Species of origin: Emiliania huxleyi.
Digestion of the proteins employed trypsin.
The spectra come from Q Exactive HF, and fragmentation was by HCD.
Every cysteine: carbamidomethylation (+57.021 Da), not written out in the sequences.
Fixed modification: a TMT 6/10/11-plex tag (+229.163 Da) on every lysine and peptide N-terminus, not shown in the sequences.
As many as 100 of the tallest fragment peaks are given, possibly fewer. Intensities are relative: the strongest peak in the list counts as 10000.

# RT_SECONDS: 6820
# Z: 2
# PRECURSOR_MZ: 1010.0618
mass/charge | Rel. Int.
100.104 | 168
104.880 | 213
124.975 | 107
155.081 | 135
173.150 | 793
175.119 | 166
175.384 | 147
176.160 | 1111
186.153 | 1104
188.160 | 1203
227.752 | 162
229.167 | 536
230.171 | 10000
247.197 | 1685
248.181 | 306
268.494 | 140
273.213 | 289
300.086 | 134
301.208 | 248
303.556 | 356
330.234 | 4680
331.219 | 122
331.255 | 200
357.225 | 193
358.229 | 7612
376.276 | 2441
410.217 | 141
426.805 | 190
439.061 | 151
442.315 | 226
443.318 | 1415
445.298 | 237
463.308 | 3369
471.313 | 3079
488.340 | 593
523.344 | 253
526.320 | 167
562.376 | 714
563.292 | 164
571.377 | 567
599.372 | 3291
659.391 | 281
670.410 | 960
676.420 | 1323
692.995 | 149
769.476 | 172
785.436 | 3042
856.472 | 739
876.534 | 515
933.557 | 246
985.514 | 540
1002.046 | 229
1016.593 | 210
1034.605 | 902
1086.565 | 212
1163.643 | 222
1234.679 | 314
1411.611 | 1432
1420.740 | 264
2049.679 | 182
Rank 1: QIQADAETGSINVSK (confidence 0.99)
Molecular formula: C80[13C]8H149N21[15N]2O30 | Error: +2.0 ppm | Share of listed intensity explained: 78% | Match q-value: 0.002 | Observed mass: 2018.109 Da | Termini: one end was not made by the enzyme | Order not shown by the fragments: S10-I11
Assignments: whole tag = 230.171, a1 = 330.234, b1 = 358.229, y1 = 376.276, a2 = 443.318, y2-18 = 445.298, y2 = 463.308, b2 = 471.313, y3 = 562.376, a3 = 571.377, b3 = 599.372, y4-17 = 659.391, b4 = 670.410, y4 = 676.420, b5 = 785.436, b6 = 856.472, y6 = 876.534, y7 = 933.557, b7 = 985.514, y8-18 = 1016.593, y8 = 1034.605, b8 = 1086.565, y9 = 1163.643, y10 = 1234.679, y12 = 1420.740